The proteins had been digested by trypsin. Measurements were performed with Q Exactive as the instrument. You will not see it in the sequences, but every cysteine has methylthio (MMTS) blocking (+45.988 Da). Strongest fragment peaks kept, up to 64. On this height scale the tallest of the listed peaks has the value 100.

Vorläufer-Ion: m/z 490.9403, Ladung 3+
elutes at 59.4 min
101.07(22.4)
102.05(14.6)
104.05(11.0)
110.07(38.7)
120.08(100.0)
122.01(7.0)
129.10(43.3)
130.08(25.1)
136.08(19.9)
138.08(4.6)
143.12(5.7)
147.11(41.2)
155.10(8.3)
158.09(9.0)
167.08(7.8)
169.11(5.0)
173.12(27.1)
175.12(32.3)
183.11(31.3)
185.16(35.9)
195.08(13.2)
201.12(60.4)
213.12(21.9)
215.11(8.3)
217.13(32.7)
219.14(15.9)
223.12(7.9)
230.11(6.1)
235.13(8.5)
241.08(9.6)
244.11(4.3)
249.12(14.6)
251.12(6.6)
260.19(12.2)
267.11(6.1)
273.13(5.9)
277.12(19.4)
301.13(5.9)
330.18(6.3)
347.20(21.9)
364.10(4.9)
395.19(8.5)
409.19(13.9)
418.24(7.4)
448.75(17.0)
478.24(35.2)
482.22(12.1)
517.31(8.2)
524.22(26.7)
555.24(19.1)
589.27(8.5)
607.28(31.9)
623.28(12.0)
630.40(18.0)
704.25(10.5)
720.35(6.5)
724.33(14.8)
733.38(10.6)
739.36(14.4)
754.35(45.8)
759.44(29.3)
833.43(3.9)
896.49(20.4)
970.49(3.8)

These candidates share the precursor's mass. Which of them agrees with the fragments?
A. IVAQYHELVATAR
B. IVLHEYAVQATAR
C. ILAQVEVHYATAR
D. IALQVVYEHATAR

A = IVAQYHELVATAR.

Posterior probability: 0.99
Identified fragments:
110.07	Imm-H
175.12	y1+
759.44	y7+
101.07	Imm-Q
347.20	y3+
896.49	y8+
136.08	Imm-Y
630.40	y6+
448.75	y8++
102.05	Imm-E
158.09	y1-NH3+
517.31	y5+
418.24	y4+
330.18	y3-NH3+